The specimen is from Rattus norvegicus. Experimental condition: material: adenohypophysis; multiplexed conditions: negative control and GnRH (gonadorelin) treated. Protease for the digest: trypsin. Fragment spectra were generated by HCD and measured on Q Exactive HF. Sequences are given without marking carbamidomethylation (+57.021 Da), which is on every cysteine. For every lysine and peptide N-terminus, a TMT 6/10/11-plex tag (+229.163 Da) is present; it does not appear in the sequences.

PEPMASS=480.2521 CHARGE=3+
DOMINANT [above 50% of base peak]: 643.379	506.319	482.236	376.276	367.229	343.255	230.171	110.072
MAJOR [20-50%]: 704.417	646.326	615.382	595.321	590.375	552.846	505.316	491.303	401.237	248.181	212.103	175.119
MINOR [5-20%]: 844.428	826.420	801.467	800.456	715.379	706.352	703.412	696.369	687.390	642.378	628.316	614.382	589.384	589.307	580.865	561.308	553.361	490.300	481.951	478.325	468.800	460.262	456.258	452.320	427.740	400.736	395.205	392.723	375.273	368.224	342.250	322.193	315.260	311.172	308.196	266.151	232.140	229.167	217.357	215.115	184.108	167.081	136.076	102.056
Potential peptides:
* TEEGPTLSYGR, very high
Precursor mass error: +2.9 ppm
Bonds covered: 9 of 10
Neutral mass: 1437.734 Da
Order not shown by the fragments: T1-E2
Labelled peaks:
mz,ion
175.12,y1+
232.14,y2+
395.21,y3+
482.24,y4+
595.32,y5+
696.37,y6+
460.26,b2+
589.31,b3+
646.33,b4+
844.43,b6+
215.12,y2-NH3+
628.32,b4-H2O+
826.42,b6-H2O+
561.31,a3+
102.06,imm E
136.08,imm Y
230.17,cleaved tag